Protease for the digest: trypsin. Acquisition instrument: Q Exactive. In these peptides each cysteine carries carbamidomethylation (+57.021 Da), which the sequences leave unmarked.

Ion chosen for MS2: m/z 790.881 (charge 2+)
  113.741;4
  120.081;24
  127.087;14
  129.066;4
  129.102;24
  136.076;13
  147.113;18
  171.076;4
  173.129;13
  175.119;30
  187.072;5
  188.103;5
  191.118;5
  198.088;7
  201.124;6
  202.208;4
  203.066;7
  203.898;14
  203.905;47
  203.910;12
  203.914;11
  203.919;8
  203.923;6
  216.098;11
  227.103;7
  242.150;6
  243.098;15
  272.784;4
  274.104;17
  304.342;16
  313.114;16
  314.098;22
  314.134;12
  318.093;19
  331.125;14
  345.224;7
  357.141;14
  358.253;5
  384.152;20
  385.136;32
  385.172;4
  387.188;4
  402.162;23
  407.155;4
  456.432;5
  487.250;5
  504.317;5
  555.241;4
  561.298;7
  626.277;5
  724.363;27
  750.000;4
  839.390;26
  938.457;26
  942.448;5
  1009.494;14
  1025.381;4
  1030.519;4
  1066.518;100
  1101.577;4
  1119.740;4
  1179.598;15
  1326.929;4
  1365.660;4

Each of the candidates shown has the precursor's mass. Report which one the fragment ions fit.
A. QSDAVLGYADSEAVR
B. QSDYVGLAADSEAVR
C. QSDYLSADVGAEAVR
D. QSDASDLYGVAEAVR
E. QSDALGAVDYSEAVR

E fits best.

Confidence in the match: high, 99%
Fragment annotation:
* 129.066 = int(GA)
* 136.076 = Y immonium
* 175.119 = y(1)
* 187.072 = int(DA)
* 188.103 = a(2)
* 198.088 = b(2)-H2O
* 203.066 = int(SD)
* 216.098 = b(2)
* 242.150 = int(ALG)
* 274.104 = int(SDA)
* 313.114 = b(3)-H2O
* 314.098 = b(3)-NH3
* 331.125 = b(3)
* 345.224 = y(3)
* 384.152 = b(4)-H2O
* 385.136 = b(4)-NH3
* 387.188 = int(SDAL)
* 402.162 = b(4)
* 555.241 = b(6)-NH3
* 561.298 = y(5)
* 626.277 = b(7)-NH3
* 724.363 = y(6)
* 839.390 = y(7)
* 938.457 = y(8)
* 1009.494 = y(9)
* 1066.518 = y(10)
* 1179.598 = y(11)
* 1365.660 = y(13)